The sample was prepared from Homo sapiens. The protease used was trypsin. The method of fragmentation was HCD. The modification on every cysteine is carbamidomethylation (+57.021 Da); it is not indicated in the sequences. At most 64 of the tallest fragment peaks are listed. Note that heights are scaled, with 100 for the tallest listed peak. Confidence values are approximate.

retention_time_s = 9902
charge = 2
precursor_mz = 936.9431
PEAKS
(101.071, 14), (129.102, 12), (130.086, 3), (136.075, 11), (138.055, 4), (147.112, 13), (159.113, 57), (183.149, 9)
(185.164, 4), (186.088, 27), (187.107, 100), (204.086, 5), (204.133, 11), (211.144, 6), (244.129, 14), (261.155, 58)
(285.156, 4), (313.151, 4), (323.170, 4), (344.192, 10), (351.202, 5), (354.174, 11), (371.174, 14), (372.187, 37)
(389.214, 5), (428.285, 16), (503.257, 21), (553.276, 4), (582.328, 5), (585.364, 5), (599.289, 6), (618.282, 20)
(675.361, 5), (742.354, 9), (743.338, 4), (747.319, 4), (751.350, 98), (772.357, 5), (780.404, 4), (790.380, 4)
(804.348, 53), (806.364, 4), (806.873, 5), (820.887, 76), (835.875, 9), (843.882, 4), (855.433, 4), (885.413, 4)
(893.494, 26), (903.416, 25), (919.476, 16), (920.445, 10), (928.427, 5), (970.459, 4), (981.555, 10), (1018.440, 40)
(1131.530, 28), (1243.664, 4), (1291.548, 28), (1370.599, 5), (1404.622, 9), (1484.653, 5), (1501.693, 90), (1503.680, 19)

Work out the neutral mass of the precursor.
Neutral mass = 2 × (m/z − 1.00728) = 1871.872 Da.

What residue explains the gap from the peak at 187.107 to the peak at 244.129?
Between the peaks lies a gap of 57.022, matching glycine (G), for which the residue mass is 57.021.

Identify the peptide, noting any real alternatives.
#1 SVGQPLCLDVGEN[Deamidated]NQGGK (98%)

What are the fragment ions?
147.112 = y1 | 204.133 = y2 | 261.155 = y3 | 389.214 = y4 | 503.257 = y5 | 618.282 = y6 | 747.319 = y7 | 804.348 = y8 | 903.416 = y9 | 1018.440 = y10 | 1131.530 = y11 | 1291.548 = y12 | 1404.622 = y13 | 1501.693 = y14 | 751.350 = y14++ | 843.882 = y16++ | 187.107 = b2 | 244.129 = b3 | 372.187 = b4 | 582.328 = b6 | 742.354 = b7 | 855.433 = b8 | 970.459 = b9 | 1484.653 = b14 | 129.102 = y1-H2O | 130.086 = y1-NH3 | 885.413 = y9-H2O | 806.364 = y15-H2O++ | 806.873 = y15-NH3++ | 354.174 = b4-H2O | 159.113 = a2 | 344.192 = a4 | 928.427 = precursor-NH3++ | 183.149 = int(PL-CO) | 186.088 = int(GQ) | 211.144 = int(PL) | 285.156 = int(VGQ) | 371.174 = int(PLC) | 101.071 = Imm-Q

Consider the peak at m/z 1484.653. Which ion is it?
At m/z 1484.653: b14, corresponding to the first 14 residues (SVGQPLCLDVGENN), charge 1+.

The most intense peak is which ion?
The peak at m/z 187.107 is assigned to b2, which represents the first 2 residues (SV), charge 1+.

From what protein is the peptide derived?
Polypeptide N-acetylgalactosaminyltransferase 3 (GALNT3, Q14435), residues 511 to 528.